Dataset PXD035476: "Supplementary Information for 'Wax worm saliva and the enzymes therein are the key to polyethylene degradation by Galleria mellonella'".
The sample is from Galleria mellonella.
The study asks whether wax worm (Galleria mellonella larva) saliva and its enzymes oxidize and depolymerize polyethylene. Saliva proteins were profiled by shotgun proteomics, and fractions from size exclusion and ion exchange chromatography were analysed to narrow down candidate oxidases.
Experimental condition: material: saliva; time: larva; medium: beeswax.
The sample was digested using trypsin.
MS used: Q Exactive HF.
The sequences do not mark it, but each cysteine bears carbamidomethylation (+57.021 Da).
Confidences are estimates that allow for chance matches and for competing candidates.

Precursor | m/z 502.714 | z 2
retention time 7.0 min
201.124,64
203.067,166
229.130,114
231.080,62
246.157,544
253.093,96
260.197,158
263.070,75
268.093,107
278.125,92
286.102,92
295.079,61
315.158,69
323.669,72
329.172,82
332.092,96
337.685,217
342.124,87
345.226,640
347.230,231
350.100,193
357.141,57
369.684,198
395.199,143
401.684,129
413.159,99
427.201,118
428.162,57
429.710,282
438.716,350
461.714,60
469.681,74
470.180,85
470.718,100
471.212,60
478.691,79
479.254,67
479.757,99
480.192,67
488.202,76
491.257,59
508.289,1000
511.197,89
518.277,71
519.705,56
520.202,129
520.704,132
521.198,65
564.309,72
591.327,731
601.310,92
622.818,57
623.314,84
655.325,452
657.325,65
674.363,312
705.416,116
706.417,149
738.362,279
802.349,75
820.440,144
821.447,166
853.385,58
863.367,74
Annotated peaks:
246.157 y2
345.226 y3
508.289 y4
655.325 y5
401.684 y6^2+
203.067 b2
350.100 b3
229.130 y2-NH3
491.257 y4-NH3
591.327 y5-CH4SO
738.362 y6-CH4SO
369.684 y6-CH4SO^2+
853.385 y7-CH4SO
286.102 b3-CH4SO
332.092 b3-H2O
470.718 p-CH4SO^2+
Shortlist:
1. SDM[+15.9949]M[+15.9949]YVAR (prob. 99%)
Elemental formula: C40H65N11O15S2; Monoisotopic mass: 1003.4103 Da; Matched intensity: 48%; Cleavages seen: 5 of 7; Neutral mass: 1003.413 Da; Order not shown by the fragments: S1-D2, A7-R8